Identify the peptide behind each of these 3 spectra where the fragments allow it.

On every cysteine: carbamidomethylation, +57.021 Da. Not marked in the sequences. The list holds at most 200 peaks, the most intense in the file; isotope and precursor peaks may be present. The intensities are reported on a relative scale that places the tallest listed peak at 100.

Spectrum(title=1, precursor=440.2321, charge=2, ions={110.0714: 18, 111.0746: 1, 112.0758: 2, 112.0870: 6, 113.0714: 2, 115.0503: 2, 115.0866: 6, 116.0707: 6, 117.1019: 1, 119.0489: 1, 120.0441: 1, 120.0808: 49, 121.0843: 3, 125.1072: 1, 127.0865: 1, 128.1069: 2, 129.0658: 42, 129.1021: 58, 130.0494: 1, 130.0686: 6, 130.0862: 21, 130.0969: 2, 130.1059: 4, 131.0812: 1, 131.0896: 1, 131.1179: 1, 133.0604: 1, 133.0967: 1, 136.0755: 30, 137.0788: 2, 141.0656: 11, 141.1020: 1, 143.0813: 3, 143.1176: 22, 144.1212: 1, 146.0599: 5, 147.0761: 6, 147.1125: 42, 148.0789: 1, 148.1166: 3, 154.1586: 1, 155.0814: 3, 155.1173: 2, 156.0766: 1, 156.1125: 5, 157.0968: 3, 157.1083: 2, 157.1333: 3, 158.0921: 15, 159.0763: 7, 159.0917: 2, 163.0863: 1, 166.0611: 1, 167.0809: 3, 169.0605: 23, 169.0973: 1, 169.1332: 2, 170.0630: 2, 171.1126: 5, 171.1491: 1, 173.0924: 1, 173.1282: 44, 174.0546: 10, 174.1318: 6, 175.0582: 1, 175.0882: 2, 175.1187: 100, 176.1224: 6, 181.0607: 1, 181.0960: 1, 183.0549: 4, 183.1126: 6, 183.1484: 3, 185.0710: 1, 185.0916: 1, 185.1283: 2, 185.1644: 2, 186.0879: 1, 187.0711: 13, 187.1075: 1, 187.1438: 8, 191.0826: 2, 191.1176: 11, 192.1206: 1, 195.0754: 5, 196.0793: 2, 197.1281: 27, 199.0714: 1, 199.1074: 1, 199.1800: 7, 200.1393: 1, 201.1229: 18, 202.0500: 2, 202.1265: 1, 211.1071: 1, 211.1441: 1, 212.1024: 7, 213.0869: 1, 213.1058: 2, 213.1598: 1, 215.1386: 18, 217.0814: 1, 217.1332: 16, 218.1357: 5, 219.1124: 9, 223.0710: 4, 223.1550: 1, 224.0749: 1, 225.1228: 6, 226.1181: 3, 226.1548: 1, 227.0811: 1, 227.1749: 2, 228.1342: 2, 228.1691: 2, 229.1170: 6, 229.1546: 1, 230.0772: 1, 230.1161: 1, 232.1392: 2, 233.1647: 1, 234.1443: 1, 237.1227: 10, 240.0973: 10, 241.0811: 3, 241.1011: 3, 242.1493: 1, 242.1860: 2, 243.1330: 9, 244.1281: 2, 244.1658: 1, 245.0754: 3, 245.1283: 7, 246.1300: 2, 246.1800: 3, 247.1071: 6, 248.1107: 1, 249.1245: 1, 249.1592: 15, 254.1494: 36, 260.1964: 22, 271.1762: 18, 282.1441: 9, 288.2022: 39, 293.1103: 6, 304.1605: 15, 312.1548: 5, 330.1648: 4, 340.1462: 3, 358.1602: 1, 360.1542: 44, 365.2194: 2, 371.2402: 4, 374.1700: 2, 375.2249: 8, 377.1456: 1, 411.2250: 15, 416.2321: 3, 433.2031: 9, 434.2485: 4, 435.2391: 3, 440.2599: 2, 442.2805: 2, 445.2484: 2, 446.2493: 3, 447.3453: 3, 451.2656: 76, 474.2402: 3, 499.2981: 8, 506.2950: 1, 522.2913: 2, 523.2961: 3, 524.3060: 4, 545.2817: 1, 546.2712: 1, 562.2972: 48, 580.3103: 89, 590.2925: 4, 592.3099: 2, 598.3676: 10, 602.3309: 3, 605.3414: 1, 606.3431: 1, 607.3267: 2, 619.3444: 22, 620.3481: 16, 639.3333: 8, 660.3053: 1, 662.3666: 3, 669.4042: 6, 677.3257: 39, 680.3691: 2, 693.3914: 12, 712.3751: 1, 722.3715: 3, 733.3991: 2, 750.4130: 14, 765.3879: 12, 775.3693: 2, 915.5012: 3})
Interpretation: EGIEYLR (99%)
Mods: none
Formula: C39H62N10O13
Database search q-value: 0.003
Fragment matches:
175.1187,y_1
580.3103,y_4
451.2656,y_3
562.2972,y_4-H2O
288.2022,y_2
136.0755,imm Y
169.0605,b_2-H2O
271.1762,y_2-NH3
158.0921,y_1-NH3
750.4130,y_6
187.0711,b_2
693.3914,y_5
282.1441,b_3-H2O
159.0763,a_2
176.1224,y_1 13C
112.0870,imm R-NH3
157.1083,y_1-H2O
137.0788,imm Y 13C
170.0630,b_2-H2O 13C

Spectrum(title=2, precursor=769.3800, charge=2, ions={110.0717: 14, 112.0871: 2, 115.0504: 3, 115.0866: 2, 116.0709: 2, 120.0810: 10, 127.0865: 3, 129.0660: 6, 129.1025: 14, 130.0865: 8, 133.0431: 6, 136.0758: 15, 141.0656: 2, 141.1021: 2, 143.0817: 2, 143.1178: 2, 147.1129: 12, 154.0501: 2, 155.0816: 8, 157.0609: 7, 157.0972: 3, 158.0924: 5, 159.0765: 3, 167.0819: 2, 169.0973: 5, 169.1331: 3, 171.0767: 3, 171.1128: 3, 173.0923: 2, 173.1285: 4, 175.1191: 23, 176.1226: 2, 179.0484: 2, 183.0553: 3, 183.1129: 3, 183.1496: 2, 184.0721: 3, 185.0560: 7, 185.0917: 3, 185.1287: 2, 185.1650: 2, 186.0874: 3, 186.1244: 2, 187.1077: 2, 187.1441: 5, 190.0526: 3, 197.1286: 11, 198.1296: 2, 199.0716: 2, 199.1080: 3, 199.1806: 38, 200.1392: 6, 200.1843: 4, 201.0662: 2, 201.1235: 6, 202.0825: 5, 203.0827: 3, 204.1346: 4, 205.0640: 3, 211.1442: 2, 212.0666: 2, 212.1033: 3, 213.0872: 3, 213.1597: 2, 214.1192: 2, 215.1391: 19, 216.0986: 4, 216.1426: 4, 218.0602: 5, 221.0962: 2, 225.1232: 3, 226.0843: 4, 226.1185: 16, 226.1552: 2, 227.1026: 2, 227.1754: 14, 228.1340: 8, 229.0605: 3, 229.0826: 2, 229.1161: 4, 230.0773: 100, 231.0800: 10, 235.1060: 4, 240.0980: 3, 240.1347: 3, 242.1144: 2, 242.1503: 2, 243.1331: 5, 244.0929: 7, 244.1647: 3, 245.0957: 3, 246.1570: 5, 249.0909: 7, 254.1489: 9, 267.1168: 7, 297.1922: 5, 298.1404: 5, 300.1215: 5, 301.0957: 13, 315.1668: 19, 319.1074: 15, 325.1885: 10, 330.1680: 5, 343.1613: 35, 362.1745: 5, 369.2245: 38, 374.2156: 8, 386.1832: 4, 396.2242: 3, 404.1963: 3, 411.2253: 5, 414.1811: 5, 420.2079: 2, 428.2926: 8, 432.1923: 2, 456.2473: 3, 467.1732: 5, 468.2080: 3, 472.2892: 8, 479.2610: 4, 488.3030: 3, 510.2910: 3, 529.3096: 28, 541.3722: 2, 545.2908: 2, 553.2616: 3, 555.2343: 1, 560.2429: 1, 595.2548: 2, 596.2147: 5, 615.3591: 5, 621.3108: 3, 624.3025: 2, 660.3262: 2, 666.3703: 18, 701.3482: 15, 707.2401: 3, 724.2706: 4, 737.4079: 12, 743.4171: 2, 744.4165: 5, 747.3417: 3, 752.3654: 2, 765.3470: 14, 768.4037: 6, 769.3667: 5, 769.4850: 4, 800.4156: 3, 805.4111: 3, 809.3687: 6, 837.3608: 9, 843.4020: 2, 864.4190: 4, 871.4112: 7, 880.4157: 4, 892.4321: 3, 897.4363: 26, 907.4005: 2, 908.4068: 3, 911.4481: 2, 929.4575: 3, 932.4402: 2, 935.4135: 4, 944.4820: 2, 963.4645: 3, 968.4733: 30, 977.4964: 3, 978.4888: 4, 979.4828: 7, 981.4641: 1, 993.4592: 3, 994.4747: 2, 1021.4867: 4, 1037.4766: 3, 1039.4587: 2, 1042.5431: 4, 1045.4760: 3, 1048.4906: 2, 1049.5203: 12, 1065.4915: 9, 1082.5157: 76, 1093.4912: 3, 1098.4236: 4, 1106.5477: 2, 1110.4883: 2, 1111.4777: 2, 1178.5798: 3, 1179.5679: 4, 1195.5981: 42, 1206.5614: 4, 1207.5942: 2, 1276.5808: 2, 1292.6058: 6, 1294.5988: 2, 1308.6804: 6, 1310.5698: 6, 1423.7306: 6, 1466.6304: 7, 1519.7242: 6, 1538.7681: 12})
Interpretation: NN[Deamidated]IINACAHGPLSR (65%) or N[Deamidated]NIINACAHGPLSR (30%)
Too few site-determining ions to place the modification firmly.
Fragment matches (best match):
230.0773,b_2
1082.5157,y_10
1195.5981,y_11
199.1806,int(II-CO)
343.1613,b_3
968.4733,y_9
529.3096,y_5
897.4363,y_8
175.1191,y_1
315.1668,a_3
666.3703,y_6
110.0717,imm H
227.1754,int(II)
737.4079,y_7
231.0800,b_2 13C
1065.4915,y_10-NH3
155.0816,int(GP)
472.2892,y_4
228.1340,int(IN)
201.1235,int(LS)
133.0431,imm C(cam)
1308.6804,y_12
200.1392,int(IN-CO)
158.0924,y_1-NH3
202.0825,a_2
173.1285,int(LS-CO)
200.1843,int(II-CO) 13C
229.1161,int(N[Deamidated]I)
880.4157,y_8-NH3
1178.5798,y_11-NH3
553.2616,b_5-NH3
186.0874,int(NA)
183.1129,int(LS-H2O)
127.0865,int(GP-CO)
456.2473,b_4
212.0666,b_2-H2O
211.1442,int(PL)
183.1496,int(PL-CO)
112.0871,imm R-NH3
176.1226,y_1 13C
624.3025,b_6-NH3

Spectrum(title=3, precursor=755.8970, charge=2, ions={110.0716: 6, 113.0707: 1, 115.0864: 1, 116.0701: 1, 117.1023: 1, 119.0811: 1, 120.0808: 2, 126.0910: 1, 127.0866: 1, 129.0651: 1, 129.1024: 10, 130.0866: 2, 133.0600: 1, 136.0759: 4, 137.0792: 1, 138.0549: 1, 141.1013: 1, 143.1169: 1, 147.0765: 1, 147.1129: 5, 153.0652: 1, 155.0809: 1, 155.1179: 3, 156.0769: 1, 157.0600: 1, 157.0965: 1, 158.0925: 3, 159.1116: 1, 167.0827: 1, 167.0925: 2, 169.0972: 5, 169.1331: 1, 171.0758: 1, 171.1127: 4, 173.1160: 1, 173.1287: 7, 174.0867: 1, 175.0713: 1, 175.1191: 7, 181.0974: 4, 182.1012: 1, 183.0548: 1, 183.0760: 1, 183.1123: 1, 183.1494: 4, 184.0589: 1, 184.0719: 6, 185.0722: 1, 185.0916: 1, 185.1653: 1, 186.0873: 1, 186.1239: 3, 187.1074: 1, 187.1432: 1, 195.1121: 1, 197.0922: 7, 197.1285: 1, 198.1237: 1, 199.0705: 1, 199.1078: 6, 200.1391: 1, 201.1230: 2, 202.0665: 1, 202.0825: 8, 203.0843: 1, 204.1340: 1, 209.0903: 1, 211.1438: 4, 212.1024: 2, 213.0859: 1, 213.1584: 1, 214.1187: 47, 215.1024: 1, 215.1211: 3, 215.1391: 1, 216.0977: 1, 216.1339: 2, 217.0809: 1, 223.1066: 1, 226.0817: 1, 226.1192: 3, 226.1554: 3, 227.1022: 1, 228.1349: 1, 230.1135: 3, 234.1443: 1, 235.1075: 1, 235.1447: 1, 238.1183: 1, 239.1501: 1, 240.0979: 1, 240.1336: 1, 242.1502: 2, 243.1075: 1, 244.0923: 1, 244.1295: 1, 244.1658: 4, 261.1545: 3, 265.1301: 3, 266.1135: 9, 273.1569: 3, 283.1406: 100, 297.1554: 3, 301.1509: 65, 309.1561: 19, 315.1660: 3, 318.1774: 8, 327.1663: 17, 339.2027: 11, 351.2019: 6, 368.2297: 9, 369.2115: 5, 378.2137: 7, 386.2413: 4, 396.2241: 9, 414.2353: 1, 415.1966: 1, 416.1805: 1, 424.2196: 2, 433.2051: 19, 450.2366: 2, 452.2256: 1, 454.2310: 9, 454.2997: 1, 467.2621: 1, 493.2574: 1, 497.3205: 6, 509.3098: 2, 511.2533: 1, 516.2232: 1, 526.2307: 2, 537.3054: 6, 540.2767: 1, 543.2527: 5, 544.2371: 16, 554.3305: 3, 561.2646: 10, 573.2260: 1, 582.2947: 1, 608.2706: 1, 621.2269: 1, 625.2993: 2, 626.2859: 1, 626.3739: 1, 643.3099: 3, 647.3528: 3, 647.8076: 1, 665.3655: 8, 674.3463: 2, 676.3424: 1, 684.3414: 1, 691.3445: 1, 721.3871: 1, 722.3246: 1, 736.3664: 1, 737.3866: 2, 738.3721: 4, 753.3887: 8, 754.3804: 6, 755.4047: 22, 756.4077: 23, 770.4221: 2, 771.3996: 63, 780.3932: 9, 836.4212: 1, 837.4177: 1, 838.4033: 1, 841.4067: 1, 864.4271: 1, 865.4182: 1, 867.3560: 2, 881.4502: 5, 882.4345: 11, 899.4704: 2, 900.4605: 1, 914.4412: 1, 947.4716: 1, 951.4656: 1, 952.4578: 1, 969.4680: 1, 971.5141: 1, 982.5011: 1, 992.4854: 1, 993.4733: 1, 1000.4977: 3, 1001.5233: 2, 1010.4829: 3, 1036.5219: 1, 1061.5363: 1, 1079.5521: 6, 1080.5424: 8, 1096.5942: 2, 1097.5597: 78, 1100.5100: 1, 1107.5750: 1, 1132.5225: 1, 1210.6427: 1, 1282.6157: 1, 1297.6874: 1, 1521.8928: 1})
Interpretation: VNSIPTQPIQN[Deamidated]GNK (99%)
Mods: deamidation on N11
Formula: C64H107N19O23
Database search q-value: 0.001
Fragment matches:
283.1406,b_3-H2O
1097.5597,y_10
301.1509,b_3
771.3996,y_7
214.1187,b_2
309.1561,int(PTQ-H2O)
433.2051,y_4
327.1663,int(PTQ)
544.2371,y_5-NH3
882.4345,y_8-NH3
339.2027,int(QPI)
129.1024,y_1-H2O
561.2646,y_5
454.2310,int(PIQN[Deamidated])
396.2241,b_4-H2O
318.1774,y_3
665.3655,int(PTQPIQ)
1080.5424,y_10-NH3
202.0825,int(NS)
197.0922,b_2-NH3
173.1287,int(SI-CO)
1079.5521,y_10-H2O
199.1078,int(PT)
184.0719,int(NS-H2O)
537.3054,int(PTQPI)
147.1129,y_1
183.1494,int(IP-CO)
211.1438,int(IP)
386.2413,a_4
171.1127,int(PT-CO)
181.0974,int(PT-H2O)
315.1660,int(NSI)
215.1211,b_2 13C
261.1545,y_2
297.1554,int(NSI-H2O)
1000.4977,y_9
186.1239,a_2
273.1569,a_3
226.1192,int(QP)
230.1135,int(TQ)
424.2196,int(PTQP)
674.3463,y_6
130.0866,y_1-NH3
625.2993,int(PIQN[Deamidated]GN)
201.1230,int(SI)
450.2366,y_8^2
212.1024,int(TQ-H2O)
242.1502,int(IQ)
415.1966,y_4-H2O
416.1805,y_4-NH3
414.2353,b_4
1297.6874,y_12
244.0923,int(QN[Deamidated])
511.2533,int(PIQN[Deamidated]G)
183.1123,int(SI-H2O)
244.1295,y_2-NH3
540.2767,y_10-H2O^2
203.0843,int(NS) 13C
467.2621,int(QPIQ)
198.1237,int(QP-CO)
216.0977,int(QN[Deamidated]-CO)
1210.6427,y_11
174.0867,int(NS-CO)
982.5011,y_9-H2O
182.1012,int(PT-H2O) 13C

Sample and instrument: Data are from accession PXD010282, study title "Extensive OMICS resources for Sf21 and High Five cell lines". The study's record names Spodoptera frugiperda and Trichoplusia ni. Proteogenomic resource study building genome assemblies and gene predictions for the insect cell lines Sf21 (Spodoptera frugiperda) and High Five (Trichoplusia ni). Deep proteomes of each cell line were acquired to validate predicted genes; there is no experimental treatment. Digestion: trypsin. Processing: isotope clusters collapsed and converted to charge 1; other peaks left as measured.